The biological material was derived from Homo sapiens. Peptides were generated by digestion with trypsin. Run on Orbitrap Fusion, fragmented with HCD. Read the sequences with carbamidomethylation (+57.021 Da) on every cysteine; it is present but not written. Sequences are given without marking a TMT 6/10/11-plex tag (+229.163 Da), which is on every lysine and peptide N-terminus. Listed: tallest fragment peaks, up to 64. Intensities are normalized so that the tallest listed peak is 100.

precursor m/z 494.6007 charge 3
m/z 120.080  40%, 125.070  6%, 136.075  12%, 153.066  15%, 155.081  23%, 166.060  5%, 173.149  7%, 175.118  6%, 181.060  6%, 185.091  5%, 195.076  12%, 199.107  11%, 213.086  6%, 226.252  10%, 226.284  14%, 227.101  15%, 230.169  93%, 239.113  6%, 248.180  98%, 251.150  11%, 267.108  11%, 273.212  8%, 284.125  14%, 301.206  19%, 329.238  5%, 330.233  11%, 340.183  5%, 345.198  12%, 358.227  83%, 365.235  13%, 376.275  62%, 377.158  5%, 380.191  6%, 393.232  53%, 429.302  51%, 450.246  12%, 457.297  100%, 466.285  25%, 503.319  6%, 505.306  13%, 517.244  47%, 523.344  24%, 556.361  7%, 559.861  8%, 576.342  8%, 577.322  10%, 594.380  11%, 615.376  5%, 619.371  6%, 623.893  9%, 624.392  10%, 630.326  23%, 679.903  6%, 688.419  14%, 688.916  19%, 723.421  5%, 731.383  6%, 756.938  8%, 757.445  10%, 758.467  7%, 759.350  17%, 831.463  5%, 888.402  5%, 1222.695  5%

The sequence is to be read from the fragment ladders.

In neutral form, the 3+ precursor at m/z 494.6007 has a mass of 1480.780 Da.

The y ions, taken from the C-terminus, build up from water plus a proton (19.018):
y1 376.275: +357.257 = K(+229.16)
y2 523.344: +147.069 = F
y3 594.380: +71.036 = A
y4 723.421: +129.041 = E
Difference between MH+ and the last y ion: 758.37 = a gap, left open

b-ion series, N-terminus onward, starting at 1.007 (a proton):
b1 345.198: +344.191 = perhaps D, after taking off the terminal +229.16
b3 517.244: +172.046 = a gap, perhaps D + G
b4 630.326: +113.082 = L/I
b6 888.402: +258.076 = perhaps E + E
Remaining mass between the last b ion and MH+ - H2O: 575.37 = a gap, left open

Across the two ladders, b 630.326 to the complement of y 723.421: 129.05 = E

Together the steps give [344.191 Da][172.046 Da]LEEAFK, with each open stretch written as its mass. L stands for leucine or isoleucine, which have the same mass.

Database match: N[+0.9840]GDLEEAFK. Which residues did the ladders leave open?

[+229.1629]-N[+0.9840] weighs 344.190, for the gap of 344.191.
GD weighs 172.048, for the gap of 172.046.
The whole peptide comes to 1480.782 Da, against 1480.780 measured.

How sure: 99%
Ions assigned: 120.080 (imm. F), 230.169 (tag ion), 345.198 (b1), 376.275 (y1), 517.244 (b3), 523.344 (y2), 594.380 (y3), 630.326 (b4), 723.421 (y4), 888.402 (b6)